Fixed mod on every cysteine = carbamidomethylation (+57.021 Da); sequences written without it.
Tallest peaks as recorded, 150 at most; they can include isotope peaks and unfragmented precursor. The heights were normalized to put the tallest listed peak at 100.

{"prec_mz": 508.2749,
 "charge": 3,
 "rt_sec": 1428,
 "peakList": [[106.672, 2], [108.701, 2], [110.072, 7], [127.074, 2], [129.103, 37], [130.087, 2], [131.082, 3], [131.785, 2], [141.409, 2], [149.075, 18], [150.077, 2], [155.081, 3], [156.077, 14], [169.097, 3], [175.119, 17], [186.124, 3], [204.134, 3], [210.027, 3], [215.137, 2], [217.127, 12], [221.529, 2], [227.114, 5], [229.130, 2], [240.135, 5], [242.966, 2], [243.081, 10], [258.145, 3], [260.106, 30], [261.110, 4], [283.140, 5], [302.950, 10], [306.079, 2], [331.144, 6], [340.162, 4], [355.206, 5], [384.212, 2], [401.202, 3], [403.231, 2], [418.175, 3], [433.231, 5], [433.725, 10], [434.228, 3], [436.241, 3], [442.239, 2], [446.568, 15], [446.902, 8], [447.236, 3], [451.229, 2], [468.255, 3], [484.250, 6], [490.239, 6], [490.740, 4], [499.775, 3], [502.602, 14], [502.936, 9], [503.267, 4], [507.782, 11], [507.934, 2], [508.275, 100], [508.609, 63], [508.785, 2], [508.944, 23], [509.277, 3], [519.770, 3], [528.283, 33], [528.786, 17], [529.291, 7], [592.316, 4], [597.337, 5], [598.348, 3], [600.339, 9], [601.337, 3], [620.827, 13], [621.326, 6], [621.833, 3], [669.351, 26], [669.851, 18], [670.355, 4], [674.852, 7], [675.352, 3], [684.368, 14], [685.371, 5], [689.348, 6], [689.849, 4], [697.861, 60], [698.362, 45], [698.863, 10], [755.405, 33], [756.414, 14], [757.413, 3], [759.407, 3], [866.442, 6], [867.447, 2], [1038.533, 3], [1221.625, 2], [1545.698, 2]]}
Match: KGPGQPSSPQRLDR (prob. 99%)
Elemental formula: C63H107N23O21 | Calculated monoisotopic mass: 1521.8012 Da | Intensity explained: 60% | Bonds covered: 8 of 13 | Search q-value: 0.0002 | Protein match: CD2 antigen cytoplasmic tail-binding protein 2 (CD2BP2, O95400) | Position in protein: 188-201 | Species: Homo sapiens | Order not fixed by the main ion series: P6-S7, S8-R11, L12-D13
Ion assignments:
| m/z | ion |
|---|---|
| 169.097 | b2-NH3 |
| 175.119 | y1 |
| 186.124 | b2 |
| 283.140 | int PGQ |
| 340.162 | int GPGQ |
| 384.212 | y6-NH3²⁺ |
| 403.231 | y3 |
| 436.241 | y7²⁺ |
| 446.568 | y12³⁺ |
| 446.902 | y12³⁺ isotope |
| 447.236 | y12³⁺ 2nd isotope |
| 451.229 | b5-NH3 |
| 468.255 | b5 |
| 502.602 | prec-NH3³⁺ |
| 502.936 | prec-NH3³⁺ isotope |
| 503.267 | prec-NH3³⁺ 2nd isotope |
| 508.275 | prec³⁺ |
| 508.609 | prec³⁺ isotope |
| 508.944 | prec³⁺ 2nd isotope |
| 509.277 | prec³⁺ 3rd isotope |
| 519.770 | y9-NH3²⁺ |
| 528.283 | y9²⁺ |
| 528.786 | y9²⁺ isotope |
| 529.291 | y9²⁺ 2nd isotope |
| 592.316 | y10²⁺ |
| 620.827 | y11²⁺ |
| 621.326 | y11²⁺ isotope |
| 621.833 | y11²⁺ 2nd isotope |
| 669.351 | y12²⁺ |
| 669.851 | y12²⁺ isotope |
| 670.355 | y12²⁺ 2nd isotope |
| 674.852 | b13²⁺ |
| 675.352 | b13²⁺ isotope |
| 689.348 | y13-NH3²⁺ |
| 689.849 | y13-NH3²⁺ isotope |
| 697.861 | y13²⁺ |
| 698.362 | y13²⁺ isotope |
| 698.863 | y13²⁺ 2nd isotope |
| 1038.533 | y9-NH3 |

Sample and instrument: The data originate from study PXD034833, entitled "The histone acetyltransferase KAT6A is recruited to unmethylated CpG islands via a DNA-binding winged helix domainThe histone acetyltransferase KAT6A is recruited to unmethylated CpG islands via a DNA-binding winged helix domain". Species: Homo sapiens. The proteins were cleaved with trypsin. Instrument: Q Exactive HF (fragmentation by HCD).